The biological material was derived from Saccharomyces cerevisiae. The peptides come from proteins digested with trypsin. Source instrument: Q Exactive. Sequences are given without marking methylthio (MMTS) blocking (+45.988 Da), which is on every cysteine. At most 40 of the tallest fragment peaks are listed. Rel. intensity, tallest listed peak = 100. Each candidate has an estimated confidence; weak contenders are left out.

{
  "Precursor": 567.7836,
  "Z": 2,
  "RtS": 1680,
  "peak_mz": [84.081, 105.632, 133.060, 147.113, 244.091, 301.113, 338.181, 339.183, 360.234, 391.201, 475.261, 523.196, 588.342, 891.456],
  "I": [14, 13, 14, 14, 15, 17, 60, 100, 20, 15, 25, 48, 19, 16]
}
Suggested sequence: DQGM(ox)VIN(deam)GKR (0.99)
Mods: oxidation on M4 and deamidation on N7; Calculated mass: 1133.5499 Da; Bond coverage: 5 of 9; Protein's organism: Saccharomyces cerevisiae; Neutral mass: 1133.553 Da; Order not fixed by the main ion series: D1-Q2, M4-V5, G8-R10
Ions assigned:
ion	m/z
imm. K-NH3	84.081
b2	244.091
b3	301.113
y3	360.234
y4	475.261
y5	588.342
y8	891.456